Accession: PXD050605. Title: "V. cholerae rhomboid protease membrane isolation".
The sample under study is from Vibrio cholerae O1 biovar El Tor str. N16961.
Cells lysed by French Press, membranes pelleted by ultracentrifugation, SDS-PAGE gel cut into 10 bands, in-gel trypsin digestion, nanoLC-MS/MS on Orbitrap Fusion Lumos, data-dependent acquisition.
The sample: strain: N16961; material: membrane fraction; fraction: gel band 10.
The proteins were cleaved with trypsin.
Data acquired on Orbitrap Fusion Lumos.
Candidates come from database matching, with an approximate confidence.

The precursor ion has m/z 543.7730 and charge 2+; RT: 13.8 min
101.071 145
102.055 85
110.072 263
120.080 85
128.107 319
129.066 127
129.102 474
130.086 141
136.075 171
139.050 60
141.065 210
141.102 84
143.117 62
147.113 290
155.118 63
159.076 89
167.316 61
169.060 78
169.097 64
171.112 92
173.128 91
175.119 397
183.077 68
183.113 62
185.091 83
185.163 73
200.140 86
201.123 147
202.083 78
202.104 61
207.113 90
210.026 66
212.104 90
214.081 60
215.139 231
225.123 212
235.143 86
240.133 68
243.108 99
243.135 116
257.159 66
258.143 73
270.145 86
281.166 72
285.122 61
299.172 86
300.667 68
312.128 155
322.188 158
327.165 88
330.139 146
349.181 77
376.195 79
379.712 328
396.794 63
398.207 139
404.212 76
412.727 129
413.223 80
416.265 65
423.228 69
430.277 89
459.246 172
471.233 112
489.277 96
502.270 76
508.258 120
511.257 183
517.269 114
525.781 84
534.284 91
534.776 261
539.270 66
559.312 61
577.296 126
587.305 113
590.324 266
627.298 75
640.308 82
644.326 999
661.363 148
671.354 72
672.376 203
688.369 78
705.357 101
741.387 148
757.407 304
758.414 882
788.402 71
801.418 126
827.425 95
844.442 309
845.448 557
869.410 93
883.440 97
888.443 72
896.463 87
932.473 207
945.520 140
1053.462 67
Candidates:
  AGNSIGQHFR (near certain, 99%)
Calculated monoisotopic mass: 1085.5366 Da | Bonds covered: 9 of 9 | Protein's organism: Vibrio cholerae
Annotated peaks: y5 at 644.326; y1 at 175.119; y7 at 844.442; y6 at 757.407; Imm-H at 110.072; prec-H2O(2+) at 534.776; y3 at 459.246; y2 at 322.188; b4-H2O at 312.128; b4 at 330.139; a2 at 101.071; b2 at 129.066; y9(2+) at 508.258; y4 at 587.305; y8-NH3(2+) at 471.233; b3 at 243.108; IGQ internal at 299.172; Imm-F at 120.080; y5-NH3 at 627.298; SIG internal at 258.143; SIG-H2O internal at 240.133